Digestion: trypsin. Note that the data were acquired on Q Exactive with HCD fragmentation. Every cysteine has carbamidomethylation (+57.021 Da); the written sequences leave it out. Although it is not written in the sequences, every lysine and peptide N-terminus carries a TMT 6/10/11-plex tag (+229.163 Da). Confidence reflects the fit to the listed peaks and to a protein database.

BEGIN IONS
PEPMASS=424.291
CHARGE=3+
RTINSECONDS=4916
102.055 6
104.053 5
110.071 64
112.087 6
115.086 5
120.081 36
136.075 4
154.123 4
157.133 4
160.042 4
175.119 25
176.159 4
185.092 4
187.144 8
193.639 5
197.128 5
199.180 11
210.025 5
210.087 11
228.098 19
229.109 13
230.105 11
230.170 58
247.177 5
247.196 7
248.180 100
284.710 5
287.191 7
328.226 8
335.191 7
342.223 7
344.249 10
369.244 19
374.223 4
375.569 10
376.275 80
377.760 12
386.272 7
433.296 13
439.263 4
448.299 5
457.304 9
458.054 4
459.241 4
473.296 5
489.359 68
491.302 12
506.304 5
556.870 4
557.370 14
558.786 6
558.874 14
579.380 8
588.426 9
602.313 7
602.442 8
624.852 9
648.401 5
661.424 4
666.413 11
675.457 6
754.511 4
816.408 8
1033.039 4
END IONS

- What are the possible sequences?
  RPLSVLK
Estimated probability: 99%

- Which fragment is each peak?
  112.09 imm(R-NH3), 193.64 b1 2+, 230.17 cleaved tag, 342.22 b4 2+, 376.28 y1, 386.27 b1, 448.30 b6 2+, 489.36 y2, 579.38 b3-NH3, 588.43 y3, 666.41 b4-NH3, 675.46 y4